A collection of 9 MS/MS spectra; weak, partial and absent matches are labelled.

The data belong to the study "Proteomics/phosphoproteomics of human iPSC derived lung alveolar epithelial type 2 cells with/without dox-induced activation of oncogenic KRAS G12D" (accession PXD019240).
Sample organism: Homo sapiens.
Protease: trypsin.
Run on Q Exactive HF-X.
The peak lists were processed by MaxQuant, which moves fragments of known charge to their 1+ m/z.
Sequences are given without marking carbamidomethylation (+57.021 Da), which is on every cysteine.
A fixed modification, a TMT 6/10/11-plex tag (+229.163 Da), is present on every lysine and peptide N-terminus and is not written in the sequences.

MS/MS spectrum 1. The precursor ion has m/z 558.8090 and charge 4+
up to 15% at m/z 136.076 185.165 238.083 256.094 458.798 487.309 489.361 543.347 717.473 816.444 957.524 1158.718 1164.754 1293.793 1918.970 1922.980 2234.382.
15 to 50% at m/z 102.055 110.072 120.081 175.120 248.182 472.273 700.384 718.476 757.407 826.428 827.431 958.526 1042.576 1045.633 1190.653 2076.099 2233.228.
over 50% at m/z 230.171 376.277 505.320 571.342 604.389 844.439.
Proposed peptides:
1. MLDKEDFTMMKR - low, 60%
Observed mass: 2231.207 Da
Peak identities: y1+ at 175.120, y6+ at 1042.576, b6+ at 1190.653, Imm-E at 102.055, Imm-F at 120.081, tag ion at 230.171

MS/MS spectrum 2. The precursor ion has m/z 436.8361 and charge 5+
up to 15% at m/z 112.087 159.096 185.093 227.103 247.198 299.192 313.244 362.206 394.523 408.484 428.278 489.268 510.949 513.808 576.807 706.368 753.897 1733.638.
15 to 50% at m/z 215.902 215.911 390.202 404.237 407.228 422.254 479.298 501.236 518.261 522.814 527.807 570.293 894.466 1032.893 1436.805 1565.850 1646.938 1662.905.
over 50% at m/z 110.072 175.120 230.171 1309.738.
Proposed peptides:
1. CQPEANKPTHNNRR - fairly high, 90%
Calculated mass: 2179.1434 Da; Explained intensity: 50%; Protein's organism: Homo sapiens; Observed mass: 2179.144 Da
Peak identities: y1+ at 175.120, y7+ at 894.466, y10+ at 1436.805, y11+ at 1565.850, y12+ at 1662.905, b1+ at 390.202, b2+ at 518.261, b2-NH3+ at 501.236, a1+ at 362.206, Imm-H at 110.072, Imm-R-NH3 at 112.087, tag ion at 230.171

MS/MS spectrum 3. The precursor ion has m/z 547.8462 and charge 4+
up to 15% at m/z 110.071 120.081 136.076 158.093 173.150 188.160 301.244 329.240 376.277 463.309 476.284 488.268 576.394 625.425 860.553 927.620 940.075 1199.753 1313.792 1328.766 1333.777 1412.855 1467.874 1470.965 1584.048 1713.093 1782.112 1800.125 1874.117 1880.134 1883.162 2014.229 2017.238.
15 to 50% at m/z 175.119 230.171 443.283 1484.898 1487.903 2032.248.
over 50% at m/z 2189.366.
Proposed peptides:
1. IKVEKGQLESTLR - fairly high, 90%
Calculated mass: 2187.3559 Da; Explained intensity: 20%; Protein's organism: Homo sapiens; Observed mass: 2187.356 Da
Peak identities: y1+ at 175.119, y4+ at 476.284, b7+ at 1470.965, b8+ at 1584.048, b9+ at 1713.093, b10+ at 1800.125, y1-NH3+ at 158.093, b10-H2O+ at 1782.112, b11-H2O+ at 1883.162, tag ion at 230.171

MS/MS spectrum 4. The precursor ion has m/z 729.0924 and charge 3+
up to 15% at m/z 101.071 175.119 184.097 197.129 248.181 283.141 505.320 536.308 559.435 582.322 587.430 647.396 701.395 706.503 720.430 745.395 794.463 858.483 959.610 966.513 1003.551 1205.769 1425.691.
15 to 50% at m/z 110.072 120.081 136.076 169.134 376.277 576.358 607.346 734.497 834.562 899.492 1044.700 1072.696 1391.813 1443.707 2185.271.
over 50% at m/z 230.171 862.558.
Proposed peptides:
1. KFQPLFGDFAAEK - high, 99%
Calculated mass: 2184.2552 Da; Explained intensity: 63%; Protein's organism: Homo sapiens; Observed mass: 2184.255 Da
Peak identities: y1+ at 376.277, y2+ at 505.320, y3+ at 576.358, y4+ at 647.396, y5+ at 794.463, y7+ at 966.513, b1+ at 587.430, b2+ at 734.497, b3+ at 862.558, b4+ at 959.610, b5+ at 1072.696, b8+ at 1391.813, a1+ at 559.435, a2+ at 706.503, a3+ at 834.562, a5+ at 1044.700, prec+ at 2185.271, Imm-Q at 101.071, Imm-F at 120.081, tag ion at 230.171

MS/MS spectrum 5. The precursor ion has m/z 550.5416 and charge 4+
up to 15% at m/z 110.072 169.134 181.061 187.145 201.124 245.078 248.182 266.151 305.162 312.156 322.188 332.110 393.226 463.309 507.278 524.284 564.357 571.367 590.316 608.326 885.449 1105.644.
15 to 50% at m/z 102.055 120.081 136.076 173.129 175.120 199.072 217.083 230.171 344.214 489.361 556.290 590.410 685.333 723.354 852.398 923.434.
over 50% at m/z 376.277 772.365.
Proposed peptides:
1. NYTDEAIETDDLTIK - high, 99%
Calculated mass: 2198.1360 Da; Explained intensity: 47%; Protein's organism: Homo sapiens; Observed mass: 2198.137 Da
Peak identities: y1+ at 376.277, y2+ at 489.361, y3+ at 590.410, b1+ at 344.214, b2+ at 507.278, b3+ at 608.326, b4+ at 723.354, b5+ at 852.398, b6+ at 923.434, b3-H2O+ at 590.316, TDD internal at 332.110, Imm-E at 102.055, Imm-Y at 136.076, tag ion at 230.171

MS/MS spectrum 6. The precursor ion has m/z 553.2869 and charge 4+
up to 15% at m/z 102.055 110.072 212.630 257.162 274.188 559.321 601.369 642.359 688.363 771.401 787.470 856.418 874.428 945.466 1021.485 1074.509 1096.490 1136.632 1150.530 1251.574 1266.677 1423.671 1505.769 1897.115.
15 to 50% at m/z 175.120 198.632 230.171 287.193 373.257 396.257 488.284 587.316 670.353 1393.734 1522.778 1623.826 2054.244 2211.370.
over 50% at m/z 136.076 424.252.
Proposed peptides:
1. GHM(ox)VGFKEDHYM(ox)LR - fairly high, 90%
Calculated mass: 2209.1178 Da; Explained intensity: 51%; Protein's organism: Homo sapiens; Observed mass: 2209.118 Da
Peak identities: y1+ at 175.120, b1+ at 287.193, b2+ at 424.252, b2++ at 212.630, b4+ at 670.353, y10-H2O+ at 1522.778, a2+ at 396.257, a4+ at 642.359, Imm-E at 102.055, Imm-H at 110.072, Imm-Y at 136.076, tag ion at 230.171

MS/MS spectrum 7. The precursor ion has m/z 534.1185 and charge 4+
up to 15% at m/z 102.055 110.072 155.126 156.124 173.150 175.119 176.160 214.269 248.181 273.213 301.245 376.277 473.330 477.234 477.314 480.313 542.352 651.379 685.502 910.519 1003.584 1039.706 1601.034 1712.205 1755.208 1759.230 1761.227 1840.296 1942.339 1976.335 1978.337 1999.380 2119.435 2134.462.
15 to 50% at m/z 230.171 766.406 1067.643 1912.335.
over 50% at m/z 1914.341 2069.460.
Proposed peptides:
1. VKM(ox)LKKPK - fairly high, 90%
Calculated mass: 2132.4457 Da; Explained intensity: 13%; Protein's organism: Homo sapiens; Observed mass: 2132.445 Da
Peak identities: y1+ at 376.277, y2+ at 473.330, a1+ at 301.245, tag ion at 230.171

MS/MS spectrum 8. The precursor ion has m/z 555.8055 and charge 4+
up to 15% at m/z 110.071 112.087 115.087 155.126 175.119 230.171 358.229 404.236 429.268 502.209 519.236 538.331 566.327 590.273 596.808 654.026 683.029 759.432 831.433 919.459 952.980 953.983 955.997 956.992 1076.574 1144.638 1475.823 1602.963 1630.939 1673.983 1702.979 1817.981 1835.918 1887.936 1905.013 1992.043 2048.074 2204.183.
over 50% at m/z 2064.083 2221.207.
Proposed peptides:
1. SSPGNKDKEAPCSR - fairly high, 90%
Calculated mass: 2219.1937 Da; Explained intensity: 17%; Protein's organism: Homo sapiens; Observed mass: 2219.193 Da
Peak identities: y1+ at 175.119, y4+ at 519.236, y5+ at 590.273, y7+ at 1076.574, b2+ at 404.236, b7+ at 1144.638, b9+ at 1630.939, y4-NH3+ at 502.209, Imm-R-NH3 at 112.087, tag ion at 230.171

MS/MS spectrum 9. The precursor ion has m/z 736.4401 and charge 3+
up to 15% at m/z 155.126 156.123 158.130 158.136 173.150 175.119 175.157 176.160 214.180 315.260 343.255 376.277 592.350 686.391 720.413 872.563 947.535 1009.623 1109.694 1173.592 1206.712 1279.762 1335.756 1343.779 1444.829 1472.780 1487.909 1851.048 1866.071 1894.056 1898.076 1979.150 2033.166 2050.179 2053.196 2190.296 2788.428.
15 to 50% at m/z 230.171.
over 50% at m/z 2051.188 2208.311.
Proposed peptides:
1. LGKDEKEQSEK - fairly high, 90%
Calculated mass: 2206.2980 Da; Explained intensity: 16%; Protein's organism: Homo sapiens; Observed mass: 2206.298 Da
Peak identities: y1+ at 376.277, y3+ at 592.350, y4+ at 720.413, y6+ at 1206.712, y7+ at 1335.756, b1+ at 343.255, b4+ at 872.563, b7+ at 1487.909, a1+ at 315.260, tag ion at 230.171